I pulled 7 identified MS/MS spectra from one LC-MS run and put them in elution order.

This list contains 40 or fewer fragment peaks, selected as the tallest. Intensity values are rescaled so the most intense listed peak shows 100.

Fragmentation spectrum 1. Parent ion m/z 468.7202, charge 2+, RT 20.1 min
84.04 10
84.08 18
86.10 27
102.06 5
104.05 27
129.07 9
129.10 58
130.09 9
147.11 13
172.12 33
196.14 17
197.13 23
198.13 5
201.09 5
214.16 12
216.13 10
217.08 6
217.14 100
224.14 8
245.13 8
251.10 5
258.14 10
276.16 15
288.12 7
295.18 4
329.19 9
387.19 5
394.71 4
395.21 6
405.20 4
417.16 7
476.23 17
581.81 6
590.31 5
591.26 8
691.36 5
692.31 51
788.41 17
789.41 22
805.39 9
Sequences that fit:
1. MITDAEEK | high
Protein's organism: Arabidopsis thaliana | Neutral mass: 935.426 Da
Annotation: imm(E-H2O) at 84.04, imm(K-NH3) at 84.08, imm(L/I) at 86.10, imm(E) at 102.06, imm(M) at 104.05, y1-H2O at 129.10, y1-NH3 at 130.09, y1 at 147.11, int. AE at 201.09, int. TD at 217.08, a2 at 217.14, b2 at 245.13, y2-H2O at 258.14, y2 at 276.16, int. TDA at 288.12, y3-H2O at 387.19, y3 at 405.20, int. TDAE at 417.16, y4 at 476.23, y5 at 591.26, y6 at 692.31, y7 at 805.39

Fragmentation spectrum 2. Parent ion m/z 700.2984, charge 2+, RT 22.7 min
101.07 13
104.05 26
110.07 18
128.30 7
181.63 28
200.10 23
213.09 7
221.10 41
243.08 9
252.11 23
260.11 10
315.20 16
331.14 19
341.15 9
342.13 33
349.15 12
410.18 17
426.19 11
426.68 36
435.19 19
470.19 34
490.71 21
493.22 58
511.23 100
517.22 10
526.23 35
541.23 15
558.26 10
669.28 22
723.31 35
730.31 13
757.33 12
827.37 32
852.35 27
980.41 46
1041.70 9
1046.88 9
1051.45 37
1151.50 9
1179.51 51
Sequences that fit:
1. HNSATPDEQAQMA | high
Neutral mass: 1398.582 Da
Annotation: imm(Q) at 101.07, imm(M) at 104.05, imm(H) at 110.07, int. QA at 200.10, int. PD at 213.09, y2 at 221.10, b2 at 252.11, int. QM at 260.11, y3-H2O at 331.14, int. PDE at 342.13, y3 at 349.15, b4 at 410.18, b8^2+ at 426.68, int. PDEQ at 470.19, b9^2+ at 490.71, b5-H2O at 493.22, b5 at 511.23, b10-H2O^2+ at 517.22, b10^2+ at 526.23, int. PDEQA at 541.23, int. PDEQAQ at 669.28, b7 at 723.31, b8 at 852.35, b9 at 980.41, b10 at 1051.45, b11 at 1179.51

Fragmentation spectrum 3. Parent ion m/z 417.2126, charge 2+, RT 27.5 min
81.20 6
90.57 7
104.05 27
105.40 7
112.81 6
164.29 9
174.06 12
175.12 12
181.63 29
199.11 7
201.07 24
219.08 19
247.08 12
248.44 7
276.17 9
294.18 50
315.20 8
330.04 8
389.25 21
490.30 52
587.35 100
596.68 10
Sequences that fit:
1. MDPTLTR | high
Neutral mass: 832.411 Da
Annotation: imm(M) at 104.05, y1 at 175.12, int. PT at 199.11, a2 at 219.08, b2 at 247.08, y2 at 276.17, y5^2+ at 294.18, y3 at 389.25, y4 at 490.30, y5 at 587.35

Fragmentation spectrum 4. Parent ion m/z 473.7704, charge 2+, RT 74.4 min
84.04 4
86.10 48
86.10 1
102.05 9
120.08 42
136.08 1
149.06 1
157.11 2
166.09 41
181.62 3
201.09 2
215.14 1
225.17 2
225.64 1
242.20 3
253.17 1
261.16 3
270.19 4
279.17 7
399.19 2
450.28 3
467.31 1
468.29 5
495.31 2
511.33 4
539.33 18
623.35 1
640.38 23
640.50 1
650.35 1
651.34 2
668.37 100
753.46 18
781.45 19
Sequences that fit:
1. RIPTAELF | high
Neutral mass: 945.526 Da
Annotation: imm(E-H2O) at 84.04, imm(L/I) at 86.10, imm(E) at 102.05, imm(F) at 120.08, y1 at 166.09, int. AE at 201.09, b4-H2O^2+ at 225.64, a2 at 242.20, b2-NH3 at 253.17, b5-H2O^2+ at 261.16, b2 at 270.19, y2 at 279.17, int. PTAE at 399.19, b4-H2O at 450.28, b4 at 468.29, a5 at 511.33, b5 at 539.33, a6 at 640.38, b6-H2O at 650.35, b6-NH3 at 651.34, b6 at 668.37, a7 at 753.46, b7 at 781.45

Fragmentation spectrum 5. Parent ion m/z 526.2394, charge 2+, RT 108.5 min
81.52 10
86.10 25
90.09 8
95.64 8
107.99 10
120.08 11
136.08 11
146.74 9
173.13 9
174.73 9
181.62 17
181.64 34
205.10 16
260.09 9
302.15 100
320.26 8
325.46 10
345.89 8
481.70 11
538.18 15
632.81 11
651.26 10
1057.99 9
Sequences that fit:
1. DGSYDLVPW | high
Neutral mass: 1050.464 Da
Annotation: imm(L/I) at 86.10, imm(Y) at 136.08, y1 at 205.10, b3 at 260.09, y2 at 302.15, b5 at 538.18, b6 at 651.26

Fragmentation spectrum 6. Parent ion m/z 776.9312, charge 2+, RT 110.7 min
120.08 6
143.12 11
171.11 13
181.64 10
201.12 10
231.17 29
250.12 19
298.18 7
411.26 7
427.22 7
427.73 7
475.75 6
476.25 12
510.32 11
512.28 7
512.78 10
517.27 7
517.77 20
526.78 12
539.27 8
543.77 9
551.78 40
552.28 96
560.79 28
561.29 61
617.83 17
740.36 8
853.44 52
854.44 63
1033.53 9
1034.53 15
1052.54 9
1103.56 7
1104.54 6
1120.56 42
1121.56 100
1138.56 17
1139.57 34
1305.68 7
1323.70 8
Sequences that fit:
1. LPSIVNNDPTSLAVL | fairly high
Neutral mass: 1551.848 Da
Annotation: y2 at 231.17, b3 at 298.18, b4 at 411.26, b5 at 510.32, b8 at 853.44, b10-H2O at 1033.53, b11-H2O at 1120.56, b11-NH3 at 1121.56, b11 at 1138.56, b13-NH3 at 1305.68

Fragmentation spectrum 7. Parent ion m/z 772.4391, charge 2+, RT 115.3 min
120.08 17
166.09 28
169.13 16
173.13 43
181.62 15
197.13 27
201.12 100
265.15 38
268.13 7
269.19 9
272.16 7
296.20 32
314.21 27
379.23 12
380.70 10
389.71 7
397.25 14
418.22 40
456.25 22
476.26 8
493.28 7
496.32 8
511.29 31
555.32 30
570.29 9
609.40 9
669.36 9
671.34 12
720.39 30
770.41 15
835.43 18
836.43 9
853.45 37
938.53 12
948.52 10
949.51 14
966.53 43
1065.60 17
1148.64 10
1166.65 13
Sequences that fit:
1. SLIPVVTNPSTGLVF | high
Neutral mass: 1542.864 Da
Annotation: imm(F) at 120.08, y1 at 166.09, int. PV-CO at 169.13, a2 at 173.13, int. PV at 197.13, b2 at 201.12, y2 at 265.15, int. TGL at 272.16, b3-H2O at 296.20, b3 at 314.21, int. PVVT at 397.25, int. PSTGL at 456.25, int. PVVTN at 511.29, int. PSTGLV at 555.32, b6 at 609.40, y7 at 720.39, b12-H2O at 1148.64, b12 at 1166.65

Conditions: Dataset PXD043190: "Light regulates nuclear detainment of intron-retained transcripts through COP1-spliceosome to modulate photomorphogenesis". In terms of species, the sample is from Arabidopsis thaliana. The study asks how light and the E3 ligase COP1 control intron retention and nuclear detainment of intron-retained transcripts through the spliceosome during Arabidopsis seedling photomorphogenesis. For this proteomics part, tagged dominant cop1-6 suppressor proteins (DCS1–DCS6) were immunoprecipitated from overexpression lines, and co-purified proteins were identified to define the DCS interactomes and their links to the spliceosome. The sample: genotype: DCS1 overexpression (YFP tag); treatment: immunoprecipitation bait DCS1 (YFP tag). Protease used: trypsin. Peptides were fragmented with HCD and the spectra were recorded on Orbitrap Fusion.